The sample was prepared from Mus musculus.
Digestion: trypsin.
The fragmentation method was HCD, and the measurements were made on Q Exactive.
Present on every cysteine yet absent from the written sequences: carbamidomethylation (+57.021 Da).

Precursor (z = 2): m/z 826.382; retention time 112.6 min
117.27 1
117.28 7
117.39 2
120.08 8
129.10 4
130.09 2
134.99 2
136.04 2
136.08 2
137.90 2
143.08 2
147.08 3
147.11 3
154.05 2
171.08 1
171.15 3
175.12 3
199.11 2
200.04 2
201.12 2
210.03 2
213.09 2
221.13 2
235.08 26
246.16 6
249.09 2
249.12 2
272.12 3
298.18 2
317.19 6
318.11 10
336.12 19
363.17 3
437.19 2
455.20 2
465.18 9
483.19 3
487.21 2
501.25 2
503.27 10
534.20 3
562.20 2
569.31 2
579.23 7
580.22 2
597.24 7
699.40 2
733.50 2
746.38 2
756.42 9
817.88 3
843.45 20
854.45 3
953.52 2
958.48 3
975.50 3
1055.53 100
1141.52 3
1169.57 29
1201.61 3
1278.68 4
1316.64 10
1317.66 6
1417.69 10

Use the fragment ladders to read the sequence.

Given a precursor m/z of 826.382 and a charge of 2+, the neutral mass equals 1650.749 Da.

y series read C-terminus first; origin at water plus a proton (19.018):
y1 175.12: +156.10 = R
y2 246.16: +71.04 = A
y3 317.19: +71.03 = A
y4 503.27: +186.08 = W
y6 699.40: +196.13 = a gap that fits P + V (order open)
y7 756.42: +57.02 = G
y8 843.45: +87.03 = S
y9 958.48: +115.03 = D
y10 1055.53: +97.05 = P
y11 1169.57: +114.04 = N
y12 1316.64: +147.07 = F
y13 1417.69: +101.05 = T
The last y ion falls 234.07 short of MH+, which corresponds to a gap that fits M(+15.99) + S (order open)

b series, read from the N-terminus, beginning at a proton (1.007):
b2 235.08: +234.07 = a gap that fits M(+15.99) + S (order open)
b3 336.12: +101.04 = T
b4 483.19: +147.07 = F
b5 597.24: +114.05 = N

Reading, N- to C-terminus: [234.07]TFNPDSG[196.13]WAAR (unresolved stretches are given as masses).

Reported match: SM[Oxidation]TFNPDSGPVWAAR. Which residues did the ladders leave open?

The gap of 234.07 is SM[Oxidation], calculated 234.067.
The gap of 196.13 is PV, calculated 196.121.
Calculated mass 1650.746 Da; observed 1650.749 Da.

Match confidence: 99%
Peak labels: y1 175.12, y2 246.16, y3 317.19, y4 503.27, y6 699.40, y7 756.42, y8 843.45, y9 958.48, y10 1055.53, y11 1169.57, y12 1316.64, y13 1417.69, b2 235.08, b3 336.12, b4 483.19, b5 597.24, b2-CH4SO 171.08, b3-CH4SO 272.12, b3-H2O 318.11, b4-H2O 465.18, b5-H2O 579.23, a4 455.20, int. AA 143.08, int. PD 213.09, int. TF-CO 221.13, int. M[Oxidation]T 249.09, int. TF 249.12, int. TFN 363.17, F immonium 120.08